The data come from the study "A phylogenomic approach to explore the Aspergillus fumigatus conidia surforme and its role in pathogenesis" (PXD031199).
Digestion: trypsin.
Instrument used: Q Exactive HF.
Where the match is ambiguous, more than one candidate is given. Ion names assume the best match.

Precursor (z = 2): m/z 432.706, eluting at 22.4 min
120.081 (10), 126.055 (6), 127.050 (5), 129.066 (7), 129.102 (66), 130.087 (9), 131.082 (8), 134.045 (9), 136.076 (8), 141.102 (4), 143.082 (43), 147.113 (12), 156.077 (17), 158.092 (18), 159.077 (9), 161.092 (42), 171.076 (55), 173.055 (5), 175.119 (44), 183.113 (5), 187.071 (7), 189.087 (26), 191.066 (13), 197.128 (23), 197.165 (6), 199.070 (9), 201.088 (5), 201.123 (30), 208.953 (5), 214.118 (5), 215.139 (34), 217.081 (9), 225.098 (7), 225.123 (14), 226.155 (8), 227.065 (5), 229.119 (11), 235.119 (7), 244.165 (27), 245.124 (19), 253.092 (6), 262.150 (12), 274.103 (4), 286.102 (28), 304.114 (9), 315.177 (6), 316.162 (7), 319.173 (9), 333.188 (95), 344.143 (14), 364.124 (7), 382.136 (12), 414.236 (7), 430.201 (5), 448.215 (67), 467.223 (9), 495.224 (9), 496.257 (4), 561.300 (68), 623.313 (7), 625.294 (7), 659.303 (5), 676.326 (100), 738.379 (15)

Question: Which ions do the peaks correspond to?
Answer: 175.12 (y1), 262.15 (y2), 333.19 (y3), 448.22 (y4), 561.30 (y5), 676.33 (y6), 189.09 (b2), 304.11 (b3), 158.09 (y1-NH3), 245.12 (y2-NH3), 315.18 (y3-H2O), 316.16 (y3-NH3), 430.20 (y4-H2O), 659.30 (y6-NH3), 171.08 (b2-H2O), 286.10 (b3-H2O), 161.09 (a2), 131.08 (int. AS-CO), 159.08 (int. AS), 187.07 (int. DA), 199.07 (int. TD-H2O), 201.12 (int. DL-CO), 217.08 (int. TD), 229.12 (int. DL), 274.10 (int. DAS), 344.14 (int. DLD)

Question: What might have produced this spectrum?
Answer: STDLDASR - 0.99

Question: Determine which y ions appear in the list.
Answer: y1, y2, y3, y4, y5 and y6.

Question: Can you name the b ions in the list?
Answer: b2 and b3.

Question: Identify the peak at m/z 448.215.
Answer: That peak, m/z 448.215, is y4: the last 4 residues (DASR), charge 1+.